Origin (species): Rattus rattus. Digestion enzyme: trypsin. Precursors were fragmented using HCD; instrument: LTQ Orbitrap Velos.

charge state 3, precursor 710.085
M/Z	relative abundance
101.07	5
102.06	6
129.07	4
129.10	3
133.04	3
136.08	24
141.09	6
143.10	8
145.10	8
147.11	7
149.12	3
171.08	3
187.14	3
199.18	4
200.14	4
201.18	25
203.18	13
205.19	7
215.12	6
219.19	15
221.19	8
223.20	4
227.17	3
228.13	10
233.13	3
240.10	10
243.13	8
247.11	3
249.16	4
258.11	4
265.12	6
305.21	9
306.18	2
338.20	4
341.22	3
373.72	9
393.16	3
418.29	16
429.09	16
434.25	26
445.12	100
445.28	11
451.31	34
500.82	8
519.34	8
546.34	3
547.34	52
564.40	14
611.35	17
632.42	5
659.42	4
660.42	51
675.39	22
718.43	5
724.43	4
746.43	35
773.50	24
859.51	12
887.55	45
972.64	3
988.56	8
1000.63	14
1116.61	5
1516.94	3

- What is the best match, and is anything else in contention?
  [iTRAQ8plex]-LEQALEQFSTLLK[iTRAQ8plex]
How sure: 0.99

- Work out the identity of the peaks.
  imm. Q 101.07
imm. E 102.06
tag ion 305.21
b1+ 418.29
y1+ 451.31
a2+ 519.34
b2+ 547.34
y2+ 564.40
b3+ 675.39
a4+ 718.43
b4+ 746.43
b5+ 859.51
b6+ 988.56
b7+ 1116.61

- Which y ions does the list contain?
  y1 and y2.

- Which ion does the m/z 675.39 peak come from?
  The ion b3+ accounts for m/z 675.39: the first 3 residues (LEQ), charge 1+.

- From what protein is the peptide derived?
  Spectrin repeat containing nuclear envelope protein 1 (Syne1, A0ABK0LEP2, Rattus norvegicus), residues 2953 to 2965.